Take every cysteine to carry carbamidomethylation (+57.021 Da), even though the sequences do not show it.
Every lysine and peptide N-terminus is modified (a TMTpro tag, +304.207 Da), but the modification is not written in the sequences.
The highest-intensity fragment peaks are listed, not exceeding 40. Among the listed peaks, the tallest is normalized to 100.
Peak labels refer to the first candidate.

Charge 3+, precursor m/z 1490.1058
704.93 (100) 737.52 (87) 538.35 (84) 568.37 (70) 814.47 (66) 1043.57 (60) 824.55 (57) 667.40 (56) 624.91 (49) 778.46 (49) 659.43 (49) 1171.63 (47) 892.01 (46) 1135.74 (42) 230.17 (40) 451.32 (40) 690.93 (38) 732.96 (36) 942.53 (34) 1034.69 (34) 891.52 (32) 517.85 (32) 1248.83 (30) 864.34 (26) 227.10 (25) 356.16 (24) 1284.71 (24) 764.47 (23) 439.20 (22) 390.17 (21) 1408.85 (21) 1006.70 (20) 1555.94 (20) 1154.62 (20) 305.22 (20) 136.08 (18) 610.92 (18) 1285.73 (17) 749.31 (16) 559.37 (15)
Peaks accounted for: 704.93 [b7^2]; 737.52 [b1]; 538.35 [y2]; 568.37 [b5^2]; 814.47 [y4]; 1043.57 [y6]; 824.55 [b2]; 667.40 [y3]; 624.91 [b6^2]; 778.46 [b8^2]; 1171.63 [y7]; 892.01 [b10^2 iso1]; 1135.74 [b5]; 451.32 [y1]; 942.53 [y5]; 1034.69 [b4]; 891.52 [b10^2]; 517.85 [b4^2]; 1248.83 [b6]; 227.10 [internal PE]; 356.16 [internal PGSN]; 1284.71 [y8]; 390.17 [internal PEY]; 1408.85 [b7]; 1006.70 [a4]; 1555.94 [b8]; 305.22 [tag ion]; 136.08 [imm Y]; 559.37 [b5-H2O^2]
First choice: KSPLTICFPEYPGSNTYEDAAAYIQTQFESK (99%)
PTMs: only the fixed ones
Calculated monoisotopic mass: 4467.2766 Da
Error: +4.2 ppm
Bond coverage: 16 of 30
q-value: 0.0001
From protein: Guanine nucleotide-binding protein G(o) subunit alpha (Gnao1, P18872)
Location: 281-311
Taxon: Mus musculus
Neutral mass: 4467.296 Da

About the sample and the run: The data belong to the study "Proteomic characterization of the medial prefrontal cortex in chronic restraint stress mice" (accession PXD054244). The biological source of the sample is Mus musculus. The sample: material: medial prefrontal cortex. Proteins were proteolysed with trypsin. The peptides were measured on Orbitrap Fusion Lumos.